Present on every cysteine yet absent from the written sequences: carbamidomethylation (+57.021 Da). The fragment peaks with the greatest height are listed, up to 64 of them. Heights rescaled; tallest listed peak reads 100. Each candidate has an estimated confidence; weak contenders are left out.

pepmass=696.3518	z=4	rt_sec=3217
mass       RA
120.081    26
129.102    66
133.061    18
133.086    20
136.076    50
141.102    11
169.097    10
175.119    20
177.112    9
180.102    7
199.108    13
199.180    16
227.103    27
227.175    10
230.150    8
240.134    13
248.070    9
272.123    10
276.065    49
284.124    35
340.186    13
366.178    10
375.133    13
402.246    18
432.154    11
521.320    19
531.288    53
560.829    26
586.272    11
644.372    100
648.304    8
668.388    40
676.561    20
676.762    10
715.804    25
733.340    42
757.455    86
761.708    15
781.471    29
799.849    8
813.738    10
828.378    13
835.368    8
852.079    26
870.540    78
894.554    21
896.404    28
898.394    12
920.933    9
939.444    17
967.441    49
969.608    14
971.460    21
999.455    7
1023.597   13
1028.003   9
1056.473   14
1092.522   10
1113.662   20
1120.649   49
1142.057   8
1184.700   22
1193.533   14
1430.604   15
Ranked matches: {"DCVGPEVEKACANPAAGSVILLENLR": "99%"}
Theoretical neutral mass: 2781.3789 Da
Error: -0.3 ppm
Explained intensity: 50%
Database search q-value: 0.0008
Protein: Phosphoglycerate kinase 1 (PGK1, P00558)
Location: 98-123
Neutral mass: 2781.378 Da
Order not shown by the fragments: D1-C2, P5-N13, P14-A15, G17-S18, N24-L25
Identified fragments: y5 644.372; y6 757.455; y7 870.540; y4 531.288; b2 276.065; y13-NH3++ 668.388; internal-GPE 284.124; internal-PE 227.103; b13++ 715.804; y11 1184.700; y1 175.119; y10 1113.662; y3 402.246; internal-IL-CO 199.180; b13 1430.604; y8 969.608; b3 375.133; internal-PAA 240.134; internal-PE-CO 199.108; b18-H2O++ 898.394; b4 432.154; internal-PA-CO 141.102; internal-IL 227.175; internal-PA 169.097; a2 248.070; b15++ 799.849; b16++ 835.368

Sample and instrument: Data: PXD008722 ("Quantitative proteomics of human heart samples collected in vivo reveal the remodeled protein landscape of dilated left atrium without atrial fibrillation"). The sample analysed here came from Homo sapiens. The sample: material: right atrium biopsy; clinical group: mitral valve regurgitation; fraction: 7. Proteins were digested with trypsin. Instrument: Q Exactive (fragmentation by HCD).